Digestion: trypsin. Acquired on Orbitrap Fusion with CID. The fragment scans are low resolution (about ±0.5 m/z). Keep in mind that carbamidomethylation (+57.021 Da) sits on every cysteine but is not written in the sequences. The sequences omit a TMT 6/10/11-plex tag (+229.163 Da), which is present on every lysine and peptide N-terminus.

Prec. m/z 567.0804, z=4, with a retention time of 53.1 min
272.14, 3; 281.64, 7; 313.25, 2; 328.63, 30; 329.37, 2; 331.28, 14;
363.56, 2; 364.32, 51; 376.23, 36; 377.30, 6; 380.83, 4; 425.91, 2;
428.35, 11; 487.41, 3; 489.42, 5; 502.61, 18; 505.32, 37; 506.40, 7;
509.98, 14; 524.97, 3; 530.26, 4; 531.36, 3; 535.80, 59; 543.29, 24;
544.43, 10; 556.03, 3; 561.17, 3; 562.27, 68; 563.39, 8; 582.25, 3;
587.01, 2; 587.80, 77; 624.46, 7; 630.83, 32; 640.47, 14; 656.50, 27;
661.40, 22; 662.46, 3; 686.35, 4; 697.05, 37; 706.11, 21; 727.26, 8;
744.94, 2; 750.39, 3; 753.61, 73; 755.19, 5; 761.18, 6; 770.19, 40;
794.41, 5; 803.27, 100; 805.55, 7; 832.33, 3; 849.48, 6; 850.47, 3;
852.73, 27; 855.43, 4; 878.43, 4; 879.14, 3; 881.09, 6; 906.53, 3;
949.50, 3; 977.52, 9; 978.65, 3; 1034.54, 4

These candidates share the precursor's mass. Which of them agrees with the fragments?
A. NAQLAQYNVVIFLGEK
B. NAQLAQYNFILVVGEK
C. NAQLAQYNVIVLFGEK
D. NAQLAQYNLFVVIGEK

Choice B (NAQLAQYNFILVVGEK). A count of matched b and y ions gives 13 for A, 15 for B, 13 for C and 12 for D.

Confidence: 0.99
Ions assigned:
| m/z | ion |
|---|---|
| 803.27 | b12^2 |
| 753.61 | b11^2 |
| 562.27 | y3 |
| 364.32 | b5^2 |
| 770.19 | y11^2 |
| 505.32 | y2 |
| 697.05 | b10^2 |
| 376.23 | y1 |
| 328.63 | b4^2 |
| 656.50 | b4 |
| 852.73 | b13^2 |
| 543.29 | b3 |
| 661.40 | y4 |
| 706.11 | y10^2 |
| 509.98 | b7^2 |
| 640.47 | b9^2 |
| 331.28 | y4^2 |
| 428.35 | b6^2 or y6-H2O^2 |
| 544.43 | b3 isotope |
| 563.39 | y3 isotope |
| 624.46 | y9^2 |
| 281.64 | y3^2 |
| 805.55 | y12^2 |
| 506.40 | y2 isotope |
| 881.09 | b14^2 |
| 377.30 | y1 isotope |
| 855.43 | b6 |
| 662.46 | y4 isotope |